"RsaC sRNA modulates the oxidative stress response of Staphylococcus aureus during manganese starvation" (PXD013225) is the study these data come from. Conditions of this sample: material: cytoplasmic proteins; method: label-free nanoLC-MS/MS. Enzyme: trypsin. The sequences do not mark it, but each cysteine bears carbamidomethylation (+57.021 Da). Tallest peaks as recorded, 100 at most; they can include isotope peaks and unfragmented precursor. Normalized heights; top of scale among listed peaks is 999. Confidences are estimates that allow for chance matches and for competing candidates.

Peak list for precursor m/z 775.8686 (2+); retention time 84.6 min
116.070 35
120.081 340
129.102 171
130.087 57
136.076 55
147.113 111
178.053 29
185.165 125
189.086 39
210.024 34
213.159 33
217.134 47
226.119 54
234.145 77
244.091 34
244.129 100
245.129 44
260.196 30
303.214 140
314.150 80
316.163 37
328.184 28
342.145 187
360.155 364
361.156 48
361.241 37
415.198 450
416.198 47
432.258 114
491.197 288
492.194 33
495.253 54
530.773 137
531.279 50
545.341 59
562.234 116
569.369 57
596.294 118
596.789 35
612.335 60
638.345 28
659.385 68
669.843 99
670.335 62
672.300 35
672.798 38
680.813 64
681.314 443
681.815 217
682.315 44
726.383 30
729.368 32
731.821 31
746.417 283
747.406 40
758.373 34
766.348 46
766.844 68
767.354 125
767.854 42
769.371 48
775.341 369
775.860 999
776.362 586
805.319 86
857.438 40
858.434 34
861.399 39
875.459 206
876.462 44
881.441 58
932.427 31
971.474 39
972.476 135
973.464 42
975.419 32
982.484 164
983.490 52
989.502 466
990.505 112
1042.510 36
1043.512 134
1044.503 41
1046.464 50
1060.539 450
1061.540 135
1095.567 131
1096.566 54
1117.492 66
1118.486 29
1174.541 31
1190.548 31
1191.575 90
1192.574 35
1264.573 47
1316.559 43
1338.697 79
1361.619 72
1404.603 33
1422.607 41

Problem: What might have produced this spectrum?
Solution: (pyro)-QTFMANESNIERK 0.99

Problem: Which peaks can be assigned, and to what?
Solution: 989.502 y8, 1060.539 y9, 360.155 b3, 120.081 Imm-F, 491.197 b4, 746.417 y6, 875.459 y7, 342.145 b3-H2O, 129.102 y1-H2O, 303.214 y2, 530.773 y9²⁺, 1061.540 y9+i, 972.476 y8-NH3, 1043.512 y9-NH3, 767.354 p-NH3²⁺, 596.294 y10²⁺, 562.234 b5, 432.258 y3, 990.505 y8+i, 147.113 y1, 1191.575 y10, 805.319 b7, 659.385 y5, 545.341 y4, 130.087 y1-NH3, 495.253 y8²⁺, 531.279 y9²⁺+i, 361.156 b3+i, 876.462 y7+i, 767.854 p-NH3²⁺+i, 1192.574 y10+i, 244.091 int(NE)
Probably co-isolated: VIDKLTNENYTIK, charge 2, m/z 775.92; its peaks: 213.159 b2, 260.196 y2, 569.369 b5, 881.441 y7, 982.484 y8, 1095.567 y9, 1338.697 y11